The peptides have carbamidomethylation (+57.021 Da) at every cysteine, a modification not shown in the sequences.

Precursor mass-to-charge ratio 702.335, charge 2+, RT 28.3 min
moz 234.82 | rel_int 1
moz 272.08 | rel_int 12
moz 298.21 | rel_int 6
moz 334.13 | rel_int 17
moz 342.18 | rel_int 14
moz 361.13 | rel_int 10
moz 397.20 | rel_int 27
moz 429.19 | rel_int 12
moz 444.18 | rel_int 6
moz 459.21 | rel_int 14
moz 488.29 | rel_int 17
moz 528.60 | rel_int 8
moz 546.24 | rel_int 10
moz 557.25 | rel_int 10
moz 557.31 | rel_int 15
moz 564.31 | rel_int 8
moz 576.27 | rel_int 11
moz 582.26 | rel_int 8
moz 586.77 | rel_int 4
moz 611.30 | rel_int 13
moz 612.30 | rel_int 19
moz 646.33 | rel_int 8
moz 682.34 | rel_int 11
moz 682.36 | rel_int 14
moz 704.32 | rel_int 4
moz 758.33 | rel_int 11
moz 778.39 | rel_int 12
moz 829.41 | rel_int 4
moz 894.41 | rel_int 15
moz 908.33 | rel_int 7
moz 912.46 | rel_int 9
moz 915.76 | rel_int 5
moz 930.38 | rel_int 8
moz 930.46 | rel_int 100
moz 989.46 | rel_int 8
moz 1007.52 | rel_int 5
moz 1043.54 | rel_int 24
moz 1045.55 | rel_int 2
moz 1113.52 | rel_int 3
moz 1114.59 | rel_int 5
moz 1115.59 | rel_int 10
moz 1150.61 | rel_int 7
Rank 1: SSDALTFADVYSK - 0.99
Molecular formula: C62H94N14O23 | Theoretical neutral mass: 1402.6616 Da | Backbone bonds with an ion: 6 of 12 | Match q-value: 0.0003 | Order taken from the database: S1-D3, D9-K13
Annotated peaks: y5 = 611.30; y6 = 682.34; y7 = 829.41; y8 = 930.46; y9 = 1043.54; y10 = 1114.59; b4 = 361.13; y8-18 = 912.46; b3-18 = 272.08; b6-18 = 557.25; b7-18 = 704.32; b10-18 = 989.46

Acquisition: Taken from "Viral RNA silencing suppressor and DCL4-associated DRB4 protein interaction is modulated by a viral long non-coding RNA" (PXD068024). The sample under study is from Nicotiana benthamiana. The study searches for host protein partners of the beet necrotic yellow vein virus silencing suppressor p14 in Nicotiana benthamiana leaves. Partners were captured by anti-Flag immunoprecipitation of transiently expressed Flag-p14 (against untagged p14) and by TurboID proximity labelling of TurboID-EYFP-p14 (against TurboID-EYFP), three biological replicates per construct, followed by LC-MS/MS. Experimental condition: material: leaf; treatment: TurboID-EYFP-p14 (bait); extract: streptavidin enrichment of biotinylated proteins; dose: 200 µM biotin; time: 40 h post-infiltration plus 6 h biotin; method: timsTOF Pro 2, DDA. The protease here was trypsin.